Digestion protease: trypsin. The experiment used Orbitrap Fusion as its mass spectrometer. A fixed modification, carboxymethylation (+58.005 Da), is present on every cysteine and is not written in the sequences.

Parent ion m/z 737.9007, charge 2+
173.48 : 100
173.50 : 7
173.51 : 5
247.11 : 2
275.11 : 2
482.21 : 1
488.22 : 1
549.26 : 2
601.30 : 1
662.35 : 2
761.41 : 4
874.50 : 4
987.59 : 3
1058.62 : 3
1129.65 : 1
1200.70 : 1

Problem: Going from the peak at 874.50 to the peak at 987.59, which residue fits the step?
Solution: Here the gap is 113.09, a match for leucine or isoleucine (L/I) with its residue mass of 113.08.

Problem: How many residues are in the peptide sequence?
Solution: Residue count: 14.

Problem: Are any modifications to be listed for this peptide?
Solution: No reportable modification.

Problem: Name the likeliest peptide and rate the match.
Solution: CLAAALIVLTESGR
Confidence in the match: confident

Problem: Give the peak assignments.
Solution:
247.11,a2
275.11,b2
488.22,b5
549.26,y5
601.30,b6
662.35,y6
761.41,y7
874.50,y8
987.59,y9
1058.62,y10
1129.65,y11
1200.70,y12